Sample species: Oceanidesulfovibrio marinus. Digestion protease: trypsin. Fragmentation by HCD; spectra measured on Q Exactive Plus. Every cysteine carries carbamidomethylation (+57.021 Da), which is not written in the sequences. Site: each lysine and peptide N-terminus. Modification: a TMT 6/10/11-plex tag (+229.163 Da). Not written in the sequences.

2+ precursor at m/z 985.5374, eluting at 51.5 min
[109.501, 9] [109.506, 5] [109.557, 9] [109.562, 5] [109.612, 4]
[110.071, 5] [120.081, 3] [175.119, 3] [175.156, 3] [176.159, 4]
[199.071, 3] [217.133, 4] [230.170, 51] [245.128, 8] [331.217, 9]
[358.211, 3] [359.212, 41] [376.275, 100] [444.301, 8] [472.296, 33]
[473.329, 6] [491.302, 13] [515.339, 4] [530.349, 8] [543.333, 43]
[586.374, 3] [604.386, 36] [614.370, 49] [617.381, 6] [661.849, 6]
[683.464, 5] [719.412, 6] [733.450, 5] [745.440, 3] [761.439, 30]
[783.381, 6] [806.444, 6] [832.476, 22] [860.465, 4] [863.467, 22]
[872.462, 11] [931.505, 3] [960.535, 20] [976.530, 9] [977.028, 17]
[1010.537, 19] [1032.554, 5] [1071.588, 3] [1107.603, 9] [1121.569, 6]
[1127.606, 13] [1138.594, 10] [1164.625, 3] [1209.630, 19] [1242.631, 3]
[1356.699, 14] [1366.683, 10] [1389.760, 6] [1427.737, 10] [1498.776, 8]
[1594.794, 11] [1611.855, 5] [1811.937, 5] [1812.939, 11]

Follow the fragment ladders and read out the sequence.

The precursor appears at m/z 985.5374 with charge 2+; its neutral mass is 1969.060 Da.

y ladder from the C-terminus, baseline water + proton = 19.018:
y1 376.275: +357.257 = K(+229.16)
y2 491.302: +115.027 = D
y3 604.386: +113.084 = L/I
y4 719.412: +115.026 = D
y5 806.444: +87.032 = S
y6 863.467: +57.023 = G
y7 1010.537: +147.070 = F
y8 1138.594: +128.057 = Q
y9 1209.630: +71.036 = A
y10 1356.699: +147.069 = F
y11 1427.737: +71.038 = A
y12 1498.776: +71.039 = A
y13 1611.855: +113.079 = L/I
Spacing between the final y ion and MH+: 358.21 = E with the terminal +229.16

b ladder, read from the N-terminal end, beginning with a proton (1.007):
b1 359.212: +358.205 = E with the terminal +229.16
b2 472.296: +113.084 = L/I
b3 543.333: +71.037 = A
b4 614.370: +71.037 = A
b5 761.439: +147.069 = F
b6 832.476: +71.037 = A
b7 960.535: +128.059 = Q
b8 1107.603: +147.068 = F
b9 1164.625: +57.022 = G
b11 1366.683: +202.058 = maybe A + M, or D + S; order not shown
b13 1594.794: +228.111 = maybe D + L/I, or E + V, or M + P; order not shown
(MH+ - H2O) less the final b ion: 357.26 = K(+229.16)

Matched to ELAAFAQFGSDLDK, 1969.056 Da calc. Caveat: nothing in these steps tells L from I.

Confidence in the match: 99%
Interpreted peaks:
120.081 imm F
230.170 cleaved tag
331.217 a1
359.212 b1
376.275 y1
444.301 a2
472.296 b2
491.302 y2
515.339 a3
543.333 b3
586.374 y3-H2O
604.386 y3
614.370 b4
719.412 y4
761.439 b5
806.444 y5
832.476 b6
863.467 y6
960.535 b7
976.530 prec-H2O^2
977.028 prec-NH3^2
1010.537 y7
1107.603 b8
1121.569 y8-NH3
1138.594 y8
1164.625 b9
1209.630 y9
1356.699 y10
1366.683 b11
1427.737 y11
1498.776 y12
1594.794 b13
1611.855 y13
Apparently also in the isolation window: ELSSSM(ox)ESEINLPFITADQSGPK [z=3] - y2 473.329, y3 530.349, y4 617.381, y5 745.440, y6 860.465, y7 931.505, y8 1032.554, y11 1389.760